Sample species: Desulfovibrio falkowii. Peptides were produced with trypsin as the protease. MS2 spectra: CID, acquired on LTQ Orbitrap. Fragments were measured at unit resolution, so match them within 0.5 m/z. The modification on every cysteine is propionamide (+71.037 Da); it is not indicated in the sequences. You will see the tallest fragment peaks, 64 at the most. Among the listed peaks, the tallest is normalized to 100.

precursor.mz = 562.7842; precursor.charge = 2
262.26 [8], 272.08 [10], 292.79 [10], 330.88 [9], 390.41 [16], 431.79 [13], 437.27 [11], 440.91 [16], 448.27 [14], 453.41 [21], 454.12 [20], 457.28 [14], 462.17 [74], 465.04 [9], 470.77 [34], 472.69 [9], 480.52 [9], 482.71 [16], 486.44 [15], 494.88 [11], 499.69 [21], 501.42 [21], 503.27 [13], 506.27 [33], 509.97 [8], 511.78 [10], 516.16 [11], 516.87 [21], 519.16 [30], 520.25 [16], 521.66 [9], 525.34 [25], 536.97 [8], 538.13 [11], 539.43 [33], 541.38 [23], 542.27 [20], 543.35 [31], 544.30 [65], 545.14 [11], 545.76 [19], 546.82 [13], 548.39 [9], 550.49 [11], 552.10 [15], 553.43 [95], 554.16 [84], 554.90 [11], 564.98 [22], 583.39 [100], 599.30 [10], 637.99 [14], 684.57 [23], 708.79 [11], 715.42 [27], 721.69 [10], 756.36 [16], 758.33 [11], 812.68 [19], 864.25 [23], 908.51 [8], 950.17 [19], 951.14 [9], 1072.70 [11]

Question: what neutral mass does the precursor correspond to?
From (m/z − 1.00728) × 2 we get 1123.554 Da.

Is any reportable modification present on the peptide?
No, none to report.

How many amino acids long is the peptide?
9 residues.

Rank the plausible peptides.
LAQQTPHCR
Confidence: 0.99
Alternatives: none in contention

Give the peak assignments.
ion	m/z
y(3)	486.44
y(4)	583.39
y(5)	684.57
y(6)	812.68
y(7)^2	470.77
y(8)^2	506.27
b(5)-NH3	525.34
prec-H2O^2	553.43

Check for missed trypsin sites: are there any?
No missed sites.